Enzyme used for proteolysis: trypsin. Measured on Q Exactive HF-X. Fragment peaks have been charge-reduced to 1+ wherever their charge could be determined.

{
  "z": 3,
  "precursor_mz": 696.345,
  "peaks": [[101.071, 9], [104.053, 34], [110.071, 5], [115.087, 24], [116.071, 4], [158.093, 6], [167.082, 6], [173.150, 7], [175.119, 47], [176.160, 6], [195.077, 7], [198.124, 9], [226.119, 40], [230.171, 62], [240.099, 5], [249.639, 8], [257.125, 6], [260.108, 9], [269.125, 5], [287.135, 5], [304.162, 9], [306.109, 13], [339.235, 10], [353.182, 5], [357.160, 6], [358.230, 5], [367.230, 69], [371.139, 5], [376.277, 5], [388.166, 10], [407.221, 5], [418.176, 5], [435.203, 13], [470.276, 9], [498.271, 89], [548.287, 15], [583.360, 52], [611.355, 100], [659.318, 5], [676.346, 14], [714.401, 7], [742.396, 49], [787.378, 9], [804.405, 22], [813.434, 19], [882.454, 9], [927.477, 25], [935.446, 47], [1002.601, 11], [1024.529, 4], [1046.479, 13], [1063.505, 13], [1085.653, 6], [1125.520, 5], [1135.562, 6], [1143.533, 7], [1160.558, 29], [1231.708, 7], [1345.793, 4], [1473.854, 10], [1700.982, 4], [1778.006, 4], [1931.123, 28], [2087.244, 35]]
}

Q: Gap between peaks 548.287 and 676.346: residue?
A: The match is glutamine (Q): gap 128.059, residue mass 128.059.

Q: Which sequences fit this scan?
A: [TMT6plex]-HMIMANPQMQQLMER, almost certain, 99%

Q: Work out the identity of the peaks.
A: imm Q (101.071), imm M (104.053), imm H (110.071), y1-17 (158.093), y1 (175.119), internal PQ-28 (198.124), internal PQ (226.119), cleaved tag (230.171), b2^2 (249.639), internal QQ (257.125), internal QM (260.108), y2-17 (287.135), y2 (304.162), a1 (339.235), internal PQM (357.160), b1 (367.230), internal QMQ (388.166), b5^2 (407.221), y3-17 (418.176), y3 (435.203), a2 (470.276), b2 (498.271), y4 (548.287), a3 (583.360), b3 (611.355), y5-17 (659.318), y5 (676.346), a4 (714.401), b4 (742.396), y6-17 (787.378), y6 (804.405), b5 (813.434), b6 (927.477), y7 (935.446), b7 (1024.529), y8-17 (1046.479), y8 (1063.505), b8-17 (1135.562), y9-17 (1143.533), y9 (1160.558)

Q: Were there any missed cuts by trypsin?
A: None were missed.

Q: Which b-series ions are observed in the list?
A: b1, b2, b3, b4, b5, b6 and b7.